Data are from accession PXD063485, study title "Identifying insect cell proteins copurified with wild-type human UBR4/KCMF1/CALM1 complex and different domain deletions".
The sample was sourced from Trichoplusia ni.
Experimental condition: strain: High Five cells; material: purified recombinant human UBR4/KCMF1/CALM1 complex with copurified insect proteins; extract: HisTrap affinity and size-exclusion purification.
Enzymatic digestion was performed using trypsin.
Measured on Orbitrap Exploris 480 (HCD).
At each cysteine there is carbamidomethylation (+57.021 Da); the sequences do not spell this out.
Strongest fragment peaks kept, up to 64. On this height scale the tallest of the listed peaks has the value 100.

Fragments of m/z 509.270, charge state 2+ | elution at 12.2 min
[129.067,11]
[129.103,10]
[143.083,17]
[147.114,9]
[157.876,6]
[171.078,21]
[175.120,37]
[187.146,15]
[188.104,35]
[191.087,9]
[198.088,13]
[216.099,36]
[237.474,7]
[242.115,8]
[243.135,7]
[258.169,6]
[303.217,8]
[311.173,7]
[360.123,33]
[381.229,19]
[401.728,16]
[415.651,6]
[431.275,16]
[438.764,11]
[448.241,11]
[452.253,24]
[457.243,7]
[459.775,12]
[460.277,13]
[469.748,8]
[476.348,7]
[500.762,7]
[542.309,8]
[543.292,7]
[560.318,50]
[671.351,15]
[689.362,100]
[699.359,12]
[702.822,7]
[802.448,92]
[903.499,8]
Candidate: NTLEEQKR - high, 99%
Mods: none; Chemical formula: C41H72N14O16; Explained intensity: 65%; Bond coverage: 7 of 7; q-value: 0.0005; From protein: Coatomer subunit alpha (LOC113495443, A0A7E5VNQ1); Species: Trichoplusia ni
Peaks accounted for: 175.120 is y1, 303.217 is y2, 431.275 is y3, 560.318 is y4, 689.362 is y5, 802.448 is y6, 401.728 is y6++, 903.499 is y7, 452.253 is y7++, 216.099 is b2, 542.309 is y4-H2O, 543.292 is y4-NH3, 671.351 is y5-H2O, 198.088 is b2-H2O, 311.173 is b3-H2O, 188.104 is a2, 500.762 is p-NH3++, 243.135 is int(LE)